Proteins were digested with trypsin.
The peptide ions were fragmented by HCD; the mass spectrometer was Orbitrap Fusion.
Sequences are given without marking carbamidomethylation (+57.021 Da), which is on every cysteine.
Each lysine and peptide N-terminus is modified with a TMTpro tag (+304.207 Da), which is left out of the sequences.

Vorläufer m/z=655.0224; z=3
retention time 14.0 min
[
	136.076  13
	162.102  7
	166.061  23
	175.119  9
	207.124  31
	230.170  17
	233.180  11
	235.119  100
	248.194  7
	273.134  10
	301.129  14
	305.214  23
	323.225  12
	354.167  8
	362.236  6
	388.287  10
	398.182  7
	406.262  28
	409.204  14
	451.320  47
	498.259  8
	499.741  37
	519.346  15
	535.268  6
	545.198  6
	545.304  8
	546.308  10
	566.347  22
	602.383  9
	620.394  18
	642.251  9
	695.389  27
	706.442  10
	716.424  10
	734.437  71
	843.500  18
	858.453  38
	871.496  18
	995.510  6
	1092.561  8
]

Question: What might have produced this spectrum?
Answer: TLTNHPHYEDK (0.99)

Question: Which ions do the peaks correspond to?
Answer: 235.119 is HP internal | 734.437 is b4 | 451.320 is y1 | 858.453 is y4 | 207.124 is HP-28 internal | 406.262 is b1 | 695.389 is y3 | 305.214 is whole tag | 566.347 is y2 | 843.500 is a5 | 871.496 is b5 | 620.394 is b3 | 519.346 is b2 | 301.129 is HY internal | 136.076 is Imm-Y | 273.134 is HY-28 internal | 706.442 is a4 | 716.424 is b4-18 | 602.383 is b3-18 | 642.251 is PHYED internal | 498.259 is y5^2 | 1092.561 is y6 | 398.182 is PHY internal | 995.510 is y5 | 545.198 is HYED internal

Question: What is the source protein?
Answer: Dpy-19 like C-mannosyltransferase 3 (Dpy19l3, D4A9G5), residues 593 to 603.

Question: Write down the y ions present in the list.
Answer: y1, y2, y3, y4, y5 and y6.

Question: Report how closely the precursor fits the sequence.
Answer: Error -0.1 ppm vs. calculated m/z 655.0225.